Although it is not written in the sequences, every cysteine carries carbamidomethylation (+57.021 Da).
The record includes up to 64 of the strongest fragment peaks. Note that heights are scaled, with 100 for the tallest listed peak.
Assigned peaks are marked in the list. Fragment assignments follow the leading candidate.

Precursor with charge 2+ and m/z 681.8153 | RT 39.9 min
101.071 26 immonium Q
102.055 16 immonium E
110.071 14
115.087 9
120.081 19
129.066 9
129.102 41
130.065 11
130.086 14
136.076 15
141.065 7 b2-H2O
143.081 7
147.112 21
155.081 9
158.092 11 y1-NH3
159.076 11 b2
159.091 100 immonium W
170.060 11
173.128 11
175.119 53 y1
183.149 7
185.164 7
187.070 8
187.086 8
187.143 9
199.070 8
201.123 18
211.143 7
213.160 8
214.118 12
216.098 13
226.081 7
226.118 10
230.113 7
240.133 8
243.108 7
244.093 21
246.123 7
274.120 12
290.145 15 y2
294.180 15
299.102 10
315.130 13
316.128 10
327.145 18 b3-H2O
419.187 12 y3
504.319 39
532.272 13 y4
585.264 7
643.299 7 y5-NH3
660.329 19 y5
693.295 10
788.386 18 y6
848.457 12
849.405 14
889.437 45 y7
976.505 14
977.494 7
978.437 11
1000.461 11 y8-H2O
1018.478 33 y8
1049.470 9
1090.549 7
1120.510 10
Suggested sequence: ASWETQQLEDR
Chance of being right: 99%
Lower-ranked matches: nothing close
Mods: none; Elemental formula: C57H87N17O22; Monoisotopic mass: 1361.6212 Da; Cleavages seen: 9 of 10; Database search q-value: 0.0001; Neutral mass: 1361.616 Da; Residues whose order the peaks leave open: A1-S2

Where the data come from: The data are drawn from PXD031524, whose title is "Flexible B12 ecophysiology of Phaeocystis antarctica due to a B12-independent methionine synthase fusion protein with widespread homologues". The sample originates from Phaeocystis antarctica. The digest was prepared with trypsin. These spectra were measured on Q Exactive.